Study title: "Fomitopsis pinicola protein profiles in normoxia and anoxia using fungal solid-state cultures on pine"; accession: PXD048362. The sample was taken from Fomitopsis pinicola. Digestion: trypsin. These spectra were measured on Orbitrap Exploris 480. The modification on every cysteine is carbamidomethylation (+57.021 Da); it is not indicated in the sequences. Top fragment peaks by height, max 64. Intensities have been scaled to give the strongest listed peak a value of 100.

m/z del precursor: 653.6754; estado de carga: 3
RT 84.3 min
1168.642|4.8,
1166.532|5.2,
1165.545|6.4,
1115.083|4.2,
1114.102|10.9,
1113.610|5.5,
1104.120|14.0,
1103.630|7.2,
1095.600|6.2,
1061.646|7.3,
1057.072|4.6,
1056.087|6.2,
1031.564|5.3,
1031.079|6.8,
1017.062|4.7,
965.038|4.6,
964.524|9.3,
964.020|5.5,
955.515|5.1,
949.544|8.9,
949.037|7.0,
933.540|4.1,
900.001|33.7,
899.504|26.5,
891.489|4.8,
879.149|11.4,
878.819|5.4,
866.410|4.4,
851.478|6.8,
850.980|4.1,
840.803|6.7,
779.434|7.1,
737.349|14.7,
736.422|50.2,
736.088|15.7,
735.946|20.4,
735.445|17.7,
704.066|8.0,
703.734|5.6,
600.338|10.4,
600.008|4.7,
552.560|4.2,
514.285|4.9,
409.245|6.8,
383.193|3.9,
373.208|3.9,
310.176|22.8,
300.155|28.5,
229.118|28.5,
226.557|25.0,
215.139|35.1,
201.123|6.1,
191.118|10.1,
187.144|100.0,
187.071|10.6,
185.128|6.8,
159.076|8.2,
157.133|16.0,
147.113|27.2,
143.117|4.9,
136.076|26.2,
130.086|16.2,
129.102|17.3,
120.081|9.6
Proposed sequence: AFTLYTTLDDLKGFPEK (weak, 60%); alternatively other (weak, 40%)
Ion assignments: 147.113 = y1; 136.076 = imm. Y; 129.102 = y1-H2O; 130.086 = y1-NH3; 191.118 = a2; 120.081 = imm. F; 373.208 = y3